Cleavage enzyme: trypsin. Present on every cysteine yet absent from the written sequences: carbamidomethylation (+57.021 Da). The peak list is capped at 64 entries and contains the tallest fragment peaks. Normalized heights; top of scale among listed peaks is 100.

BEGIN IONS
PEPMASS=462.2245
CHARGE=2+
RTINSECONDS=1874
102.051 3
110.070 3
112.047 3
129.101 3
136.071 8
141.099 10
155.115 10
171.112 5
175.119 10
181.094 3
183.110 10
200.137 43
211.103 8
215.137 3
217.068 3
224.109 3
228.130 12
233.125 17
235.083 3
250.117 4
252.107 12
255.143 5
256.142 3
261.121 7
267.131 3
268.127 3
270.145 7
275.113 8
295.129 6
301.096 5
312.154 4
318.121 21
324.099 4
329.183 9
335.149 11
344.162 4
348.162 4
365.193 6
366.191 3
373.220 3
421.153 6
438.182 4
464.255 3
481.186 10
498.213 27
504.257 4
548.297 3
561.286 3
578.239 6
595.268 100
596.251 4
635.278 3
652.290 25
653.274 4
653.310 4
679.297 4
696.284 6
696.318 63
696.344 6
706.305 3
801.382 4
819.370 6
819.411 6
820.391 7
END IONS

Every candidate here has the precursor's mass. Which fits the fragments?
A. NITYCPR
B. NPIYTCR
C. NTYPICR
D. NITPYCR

NITPYCR (D). The counts of b and y ions that match are 5 for A, 2 for B, 2 for C and 7 for D.

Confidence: confident, 98%
Peak identities: y1+ 175.12; a2+ 200.14; int IT 215.14; b2+ 228.13; b3-NH3+ 312.15; y2-NH3+ 318.12; int YC 324.10; b3+ 329.18; y2+ 335.15; int PYC 421.15; y3-NH3+ 481.19; y3+ 498.21; y4-NH3+ 578.24; y4+ 595.27; y5-NH3+ 679.30; y5+ 696.32